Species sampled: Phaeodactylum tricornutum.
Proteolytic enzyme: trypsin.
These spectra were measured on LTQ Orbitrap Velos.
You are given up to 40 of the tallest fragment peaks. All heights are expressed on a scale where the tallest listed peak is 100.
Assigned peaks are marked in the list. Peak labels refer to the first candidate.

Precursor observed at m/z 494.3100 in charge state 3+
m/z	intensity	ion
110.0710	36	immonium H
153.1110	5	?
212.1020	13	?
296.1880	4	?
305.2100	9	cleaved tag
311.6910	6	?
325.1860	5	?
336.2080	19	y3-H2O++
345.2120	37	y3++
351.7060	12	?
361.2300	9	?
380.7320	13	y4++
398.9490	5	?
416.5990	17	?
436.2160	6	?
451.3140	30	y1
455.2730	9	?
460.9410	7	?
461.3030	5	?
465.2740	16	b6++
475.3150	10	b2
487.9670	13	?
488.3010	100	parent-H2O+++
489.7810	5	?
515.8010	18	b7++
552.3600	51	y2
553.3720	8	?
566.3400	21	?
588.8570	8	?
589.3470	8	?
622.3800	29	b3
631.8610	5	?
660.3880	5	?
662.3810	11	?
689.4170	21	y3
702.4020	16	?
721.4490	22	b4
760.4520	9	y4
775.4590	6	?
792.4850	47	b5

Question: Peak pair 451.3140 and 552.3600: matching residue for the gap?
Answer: The gap comes to 101.0460. The residue that fits is threonine (T), residue mass 101.0477.

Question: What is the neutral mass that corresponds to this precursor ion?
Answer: 1479.908 Da. Working: subtract the proton mass 1.00728 from the m/z, then multiply by 3.

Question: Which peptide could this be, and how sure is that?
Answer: (itraq8)-GLFVAHTK(itraq8)
Confidence in the match: highly likely

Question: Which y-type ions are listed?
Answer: y1, y2, y3 and y4.

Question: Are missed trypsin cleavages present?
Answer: None.

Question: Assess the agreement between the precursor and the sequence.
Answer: Theoretical m/z 494.3080; mass error +4.0 ppm.

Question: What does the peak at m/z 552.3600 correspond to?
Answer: Peak at m/z 552.3600, assigned y2: the last 2 residues (TK), charge 1+.